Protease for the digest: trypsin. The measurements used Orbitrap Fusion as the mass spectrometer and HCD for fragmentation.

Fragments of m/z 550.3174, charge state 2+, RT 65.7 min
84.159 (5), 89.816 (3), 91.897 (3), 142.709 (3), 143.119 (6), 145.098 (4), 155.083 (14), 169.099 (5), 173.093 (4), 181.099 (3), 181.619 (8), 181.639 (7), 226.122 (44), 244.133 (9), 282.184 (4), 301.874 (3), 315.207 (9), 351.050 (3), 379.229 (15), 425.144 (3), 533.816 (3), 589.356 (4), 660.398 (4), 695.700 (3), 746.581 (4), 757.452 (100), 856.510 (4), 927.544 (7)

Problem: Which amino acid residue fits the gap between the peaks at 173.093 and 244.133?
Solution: A gap of 71.040 fits alanine (A), residue mass 71.037.

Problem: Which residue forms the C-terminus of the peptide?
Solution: Arginine, written R.

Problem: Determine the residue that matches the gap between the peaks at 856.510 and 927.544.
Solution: The peaks are 71.034 apart, matching alanine (A) with residue mass 71.037.

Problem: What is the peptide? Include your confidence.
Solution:
* ATAVPALVMAR - 99%

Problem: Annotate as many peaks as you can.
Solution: 757.452 -> y7; 226.122 -> b3-H2O; 379.229 -> y7^2+; 155.083 -> b2-H2O; 244.133 -> b3; 927.544 -> y9; 169.099 -> internal-PA; 660.398 -> y6; 145.098 -> a2; 589.356 -> y5; 856.510 -> y8; 173.093 -> b2; 282.184 -> internal-PAL

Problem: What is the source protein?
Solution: Large ribosomal subunit protein uL4y (RPL4D, P49691), residues 136 to 146 (other genes whose proteins hold it: 7).

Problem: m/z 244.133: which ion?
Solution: Assignment for m/z 244.133: b3, i.e. the first 3 residues (ATA), charge 1+.

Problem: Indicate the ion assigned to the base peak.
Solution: m/z 757.452 is due to y7, that is, the last 7 residues (PALVMAR), charge 1+.

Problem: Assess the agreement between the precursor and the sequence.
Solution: Computed m/z 550.3183, giving -1.5 ppm error.